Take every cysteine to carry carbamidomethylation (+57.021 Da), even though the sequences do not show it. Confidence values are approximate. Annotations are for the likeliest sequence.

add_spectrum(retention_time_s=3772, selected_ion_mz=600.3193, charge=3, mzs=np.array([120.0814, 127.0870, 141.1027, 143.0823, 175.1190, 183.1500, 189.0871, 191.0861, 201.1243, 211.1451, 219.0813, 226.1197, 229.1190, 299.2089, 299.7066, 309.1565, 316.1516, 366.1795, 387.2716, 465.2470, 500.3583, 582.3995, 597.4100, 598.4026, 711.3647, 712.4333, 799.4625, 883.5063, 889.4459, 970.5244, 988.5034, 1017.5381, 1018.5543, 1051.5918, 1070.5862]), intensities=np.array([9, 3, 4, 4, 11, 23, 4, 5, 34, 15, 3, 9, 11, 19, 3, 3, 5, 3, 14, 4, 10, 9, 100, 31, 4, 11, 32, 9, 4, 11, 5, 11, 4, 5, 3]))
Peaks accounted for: y1 +R = 175.1190, y3 +LV = 387.2716, y4 +I = 500.3583, y5 +P = 597.4100, y5^2 = 299.2089, y6 +D = 712.4333, y7 +S = 799.4625, y9 +SM = 1017.5381, b7 = 711.3647, y10-H2O = 1070.5862, b4-H2O = 366.1795, b5-H2O = 465.2470, a2 = 127.0870, int PI-CO = 183.1500, int SM-CO = 191.0861, int TV = 201.1243, int PI = 211.1451, int SM = 219.0813, int PQ = 226.1197, int DL = 229.1190, int TVD = 316.1516
First choice: GPQTVDLASMSDPILVR
Assignment confidence: very strong, 99%
Could also be: none close
PTMs: none
Formula: C77H131N21O26S
Theoretical neutral mass: 1797.9295 Da
Share of listed intensity explained: 76%
Bonds covered: 8 of 16
Protein match: Glutamate--tRNA ligase 1 (gltX1, Q57DB3)
Precursor neutral mass: 1797.936 Da

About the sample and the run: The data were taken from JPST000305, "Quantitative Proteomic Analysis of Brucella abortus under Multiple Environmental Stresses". This one is from Brucella abortus. Sample conditions: strain: 104-M; material: cells. Proteolysis: trypsin. Analysis was carried out on Q Exactive.